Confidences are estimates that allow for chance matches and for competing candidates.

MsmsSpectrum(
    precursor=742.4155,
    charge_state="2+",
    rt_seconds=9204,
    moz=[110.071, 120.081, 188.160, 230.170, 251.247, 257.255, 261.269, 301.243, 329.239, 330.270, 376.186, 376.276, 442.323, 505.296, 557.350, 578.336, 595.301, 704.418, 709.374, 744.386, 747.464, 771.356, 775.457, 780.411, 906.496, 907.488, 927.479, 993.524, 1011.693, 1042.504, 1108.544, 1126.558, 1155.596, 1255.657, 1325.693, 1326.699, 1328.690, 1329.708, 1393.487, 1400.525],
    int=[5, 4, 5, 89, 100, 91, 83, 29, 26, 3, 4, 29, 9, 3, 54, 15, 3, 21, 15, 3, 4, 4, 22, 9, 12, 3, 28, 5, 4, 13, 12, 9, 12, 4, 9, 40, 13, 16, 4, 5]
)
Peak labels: 376.276 [y1]; 578.336 [y3]; 709.374 [y4]; 780.411 [y5]; 927.479 [y6]; 1042.504 [y7]; 1155.596 [y8]; 329.239 [b1]; 442.323 [b2]; 557.350 [b3]; 704.418 [b4]; 775.457 [b5]; 906.496 [b6]; 993.524 [b7]; 1108.544 [b8]; 301.243 [a1]; 747.464 [a5]; 376.186 [internal-LDF]; 120.081 [immonium F]; 230.170 [intact tag]
Hits:
- (+229.16)-VLDFAMSDK(+229.16), very strong
Modified residues: a TMT 6/10/11-plex tag on the N-terminus and a TMT 6/10/11-plex tag on K9 | Elemental formula: C61[13C]8H112N12[15N]2O19S | Calculated mass: 1482.8158 Da | Error: +0.4 ppm | Explained intensity: 50% | Bond coverage: 8 of 8 | Protein: Aminopeptidase (MGAL_10B019629, A0A8B6D196) | Species: Mytilus galloprovincialis

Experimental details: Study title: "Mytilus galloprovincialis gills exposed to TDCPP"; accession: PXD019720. Organism(s): Mytilus galloprovincialis. Recorded for this sample: run type: fraction series; material: gills; mixed conditions: control, solvent control (acetone) and TDCPP 10 µg/L at 7 and 28 days; extract: high pH reversed-phase peptide fraction; fraction: fraction 5. The protein sample was treated with trypsin for digestion. Measurements were performed with LTQ Orbitrap Elite as the instrument.